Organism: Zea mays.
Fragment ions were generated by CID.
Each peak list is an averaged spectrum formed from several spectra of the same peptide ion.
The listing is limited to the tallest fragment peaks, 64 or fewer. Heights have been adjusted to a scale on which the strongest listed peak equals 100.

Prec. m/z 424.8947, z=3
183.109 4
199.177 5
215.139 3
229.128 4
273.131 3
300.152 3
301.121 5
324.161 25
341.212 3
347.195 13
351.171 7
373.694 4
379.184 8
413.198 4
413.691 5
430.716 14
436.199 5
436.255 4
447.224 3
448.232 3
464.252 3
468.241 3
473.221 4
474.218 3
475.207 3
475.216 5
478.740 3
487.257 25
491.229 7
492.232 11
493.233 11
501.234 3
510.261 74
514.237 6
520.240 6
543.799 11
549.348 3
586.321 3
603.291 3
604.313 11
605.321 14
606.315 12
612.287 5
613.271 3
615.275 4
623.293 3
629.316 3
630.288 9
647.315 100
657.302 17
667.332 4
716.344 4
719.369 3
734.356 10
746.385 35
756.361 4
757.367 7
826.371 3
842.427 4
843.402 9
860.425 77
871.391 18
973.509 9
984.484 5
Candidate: GELINVHYTAR
Certainty: near certain
Modifications: none; Elemental formula: C56H89N17O17; Theoretical neutral mass: 1271.6622 Da; Residues whose order the peaks leave open: G1-E2, T9-R11
Ion assignments: 229.128 -> y_2-NH3, 273.131 -> internal HY-CO, 300.152 -> b_3, 301.121 -> internal HY, 324.161 -> y_5²⁺, 341.212 -> internal LIN, 347.195 -> y_3, 351.171 -> internal NVH, 373.694 -> y_6²⁺, 430.716 -> y_7²⁺, 464.252 -> internal INVH, 478.740 -> y_8-NH3²⁺, 487.257 -> y_8²⁺, 493.233 -> y_4-NH3, 501.234 -> internal VHYT, 510.261 -> y_4, 514.237 -> internal NVHY, 543.799 -> y_9²⁺, 629.316 -> y_5-H2O, 630.288 -> y_5-NH3, 647.315 -> y_5, 746.385 -> y_6, 842.427 -> y_7-H2O, 843.402 -> y_7-NH3, 860.425 -> y_7, 973.509 -> y_8